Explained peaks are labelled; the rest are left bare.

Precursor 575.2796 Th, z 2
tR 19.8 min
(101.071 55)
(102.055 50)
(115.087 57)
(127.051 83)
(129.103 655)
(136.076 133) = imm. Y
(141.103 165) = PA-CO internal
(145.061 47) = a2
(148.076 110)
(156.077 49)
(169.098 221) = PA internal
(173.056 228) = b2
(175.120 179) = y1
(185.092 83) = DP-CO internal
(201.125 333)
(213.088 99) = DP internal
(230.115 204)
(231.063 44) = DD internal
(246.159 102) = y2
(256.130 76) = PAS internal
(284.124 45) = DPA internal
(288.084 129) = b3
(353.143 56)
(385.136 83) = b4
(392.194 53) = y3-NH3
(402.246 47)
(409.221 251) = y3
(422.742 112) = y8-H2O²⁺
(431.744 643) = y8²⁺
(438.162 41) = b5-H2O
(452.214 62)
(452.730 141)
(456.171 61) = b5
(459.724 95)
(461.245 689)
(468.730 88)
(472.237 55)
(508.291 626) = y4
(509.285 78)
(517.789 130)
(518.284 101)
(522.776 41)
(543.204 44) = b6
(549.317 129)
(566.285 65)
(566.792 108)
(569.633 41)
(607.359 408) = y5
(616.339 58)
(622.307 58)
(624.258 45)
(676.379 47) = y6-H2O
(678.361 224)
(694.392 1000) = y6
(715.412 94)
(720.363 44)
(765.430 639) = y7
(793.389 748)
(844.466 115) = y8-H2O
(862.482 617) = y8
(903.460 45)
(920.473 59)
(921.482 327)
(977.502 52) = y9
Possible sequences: {"GDDPASVVYAR": "fairly high, 90%"}
Molecular formula: C49H76N14O18 | Matched intensity: 55% | Bond coverage: 9 of 10 | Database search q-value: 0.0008 | Peptide ends: one end was not made by the enzyme | Residues whose order the peaks leave open: G1-D2

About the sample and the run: organism=Desulfofundulus sp. TPOSR. Sample details: strain: TPOSR (DSM 110707); genome: GCF_011393055.1; material: cells; treatment: methanol (20 mM) as electron donor; time: mid-exponential phase. The protease used was trypsin. MS2 spectra: HCD, acquired on Orbitrap Exploris 480.